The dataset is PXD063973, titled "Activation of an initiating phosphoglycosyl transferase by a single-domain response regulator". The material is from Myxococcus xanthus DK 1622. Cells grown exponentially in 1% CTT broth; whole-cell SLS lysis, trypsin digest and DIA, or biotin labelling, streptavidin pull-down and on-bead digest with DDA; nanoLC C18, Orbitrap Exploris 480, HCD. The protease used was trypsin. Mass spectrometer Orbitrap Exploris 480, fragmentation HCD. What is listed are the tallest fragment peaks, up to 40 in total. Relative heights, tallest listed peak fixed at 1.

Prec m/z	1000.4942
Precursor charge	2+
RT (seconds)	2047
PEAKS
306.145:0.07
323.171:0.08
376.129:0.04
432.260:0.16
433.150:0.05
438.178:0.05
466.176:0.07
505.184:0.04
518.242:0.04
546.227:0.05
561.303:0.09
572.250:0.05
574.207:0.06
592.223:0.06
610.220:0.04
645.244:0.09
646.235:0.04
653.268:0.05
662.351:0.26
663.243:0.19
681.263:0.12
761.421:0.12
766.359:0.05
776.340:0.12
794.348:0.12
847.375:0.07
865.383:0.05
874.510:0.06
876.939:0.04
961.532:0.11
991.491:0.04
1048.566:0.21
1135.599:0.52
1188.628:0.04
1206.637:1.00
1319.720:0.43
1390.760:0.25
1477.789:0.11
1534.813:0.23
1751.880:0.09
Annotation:
b3 306.145
int. C(cam)GSA 376.129
y3 432.260
a4 438.178
b4 466.176
b5-H2O 505.184
y4 561.303
b6-H2O 592.223
a7 653.268
y5 662.351
b7 681.263
y6 761.421
a8 766.359
b8-H2O 776.340
b8 794.348
b9-H2O 847.375
b9 865.383
y7 874.510
y8 961.532
p-H2O^2+ 991.491
y9 1048.566
y10 1135.599
y11-H2O 1188.628
y11 1206.637
y12 1319.720
y13 1390.760
y14 1477.789
y15 1534.813
y17 1751.880
Peptide call: TFGC(cam)GSAIASSSLVTEWVK 0.99
Molecular formula: C88H138N22O29S
Calculated monoisotopic mass: 1998.9721 Da
Error: +0.9 ppm
Cleavages seen: 15 of 18
Species: Myxococcus xanthus
Neutral mass: 1998.974 Da
Residues whose order the peaks leave open: T1-F2, W17-K19